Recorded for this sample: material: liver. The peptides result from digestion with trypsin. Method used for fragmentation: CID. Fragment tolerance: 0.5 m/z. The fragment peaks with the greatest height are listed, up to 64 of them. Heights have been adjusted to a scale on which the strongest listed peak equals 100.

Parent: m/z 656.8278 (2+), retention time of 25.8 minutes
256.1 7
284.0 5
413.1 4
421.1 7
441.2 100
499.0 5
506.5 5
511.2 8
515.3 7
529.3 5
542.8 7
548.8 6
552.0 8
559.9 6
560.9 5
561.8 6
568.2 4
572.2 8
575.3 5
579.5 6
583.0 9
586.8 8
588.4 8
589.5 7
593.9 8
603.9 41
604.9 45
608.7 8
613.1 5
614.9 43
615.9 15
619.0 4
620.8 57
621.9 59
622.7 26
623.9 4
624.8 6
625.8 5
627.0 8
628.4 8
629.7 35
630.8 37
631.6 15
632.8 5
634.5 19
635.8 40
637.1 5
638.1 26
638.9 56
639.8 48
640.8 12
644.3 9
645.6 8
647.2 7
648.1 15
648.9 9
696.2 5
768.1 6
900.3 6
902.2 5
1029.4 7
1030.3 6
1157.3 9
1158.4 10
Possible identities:
- [Carbamidomethyl]-LLEAC[Carbamidomethyl]TFHKH (low, 60%)
- LLE[Carbamidomethyl]AC[Carbamidomethyl]TFHKH (very low, 5%)
The peaks do not settle the modification site.
Identified fragments, taking the likeliest candidate: a2+ (256.1), b3+ (413.1), y3+ (421.1), y4+ (568.2), y9++ (572.2), b5+ (644.3), precursor-H2O++ (648.1), y7+ (900.3)